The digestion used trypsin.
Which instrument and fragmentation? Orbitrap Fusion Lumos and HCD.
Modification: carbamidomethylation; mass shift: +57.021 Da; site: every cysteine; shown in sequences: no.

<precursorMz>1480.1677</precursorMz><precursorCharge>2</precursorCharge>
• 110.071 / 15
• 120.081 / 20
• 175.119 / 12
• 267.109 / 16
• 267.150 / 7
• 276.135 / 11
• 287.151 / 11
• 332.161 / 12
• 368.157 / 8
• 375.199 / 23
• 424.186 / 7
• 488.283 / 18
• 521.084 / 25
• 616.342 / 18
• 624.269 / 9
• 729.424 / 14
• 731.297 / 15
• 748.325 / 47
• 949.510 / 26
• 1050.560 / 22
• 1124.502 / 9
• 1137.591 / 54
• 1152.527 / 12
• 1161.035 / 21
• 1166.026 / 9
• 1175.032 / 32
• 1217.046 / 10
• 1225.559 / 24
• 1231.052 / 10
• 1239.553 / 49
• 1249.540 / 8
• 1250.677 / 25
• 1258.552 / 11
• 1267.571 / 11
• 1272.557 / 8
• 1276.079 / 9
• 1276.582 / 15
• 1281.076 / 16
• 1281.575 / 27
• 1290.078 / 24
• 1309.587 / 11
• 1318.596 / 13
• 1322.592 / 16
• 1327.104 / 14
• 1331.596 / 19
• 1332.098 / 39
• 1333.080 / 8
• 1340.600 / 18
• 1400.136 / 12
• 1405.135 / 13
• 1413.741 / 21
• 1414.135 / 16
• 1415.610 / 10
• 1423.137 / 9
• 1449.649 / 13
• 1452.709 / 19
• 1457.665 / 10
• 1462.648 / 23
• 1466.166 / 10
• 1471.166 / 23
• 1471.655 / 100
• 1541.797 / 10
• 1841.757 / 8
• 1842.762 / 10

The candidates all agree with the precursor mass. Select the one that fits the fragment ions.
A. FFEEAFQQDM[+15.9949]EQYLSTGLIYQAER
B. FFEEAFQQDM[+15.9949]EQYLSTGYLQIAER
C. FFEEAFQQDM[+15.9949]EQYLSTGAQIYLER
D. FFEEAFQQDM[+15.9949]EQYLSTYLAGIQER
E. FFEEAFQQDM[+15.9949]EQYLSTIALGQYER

B, peptide FFEEAFQQDM[+15.9949]EQYLSTGYLQIAER. Match counts for b and y ions: 10 for A, 13 for B, 9 for C, 9 for D and 9 for E.

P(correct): 0.90
Explained peaks:
  175.119 y1
  375.199 y3
  488.283 y4
  616.342 y5
  729.424 y6
  949.510 y8
  1050.560 y9
  1137.591 y10
  1250.677 y11
  1413.741 y12
  1541.797 y13
  424.186 b3
  624.269 b5
  267.150 a2
  1471.166 precursor-H2O(2+)
  1471.655 precursor-NH3(2+)
  120.081 imm(F)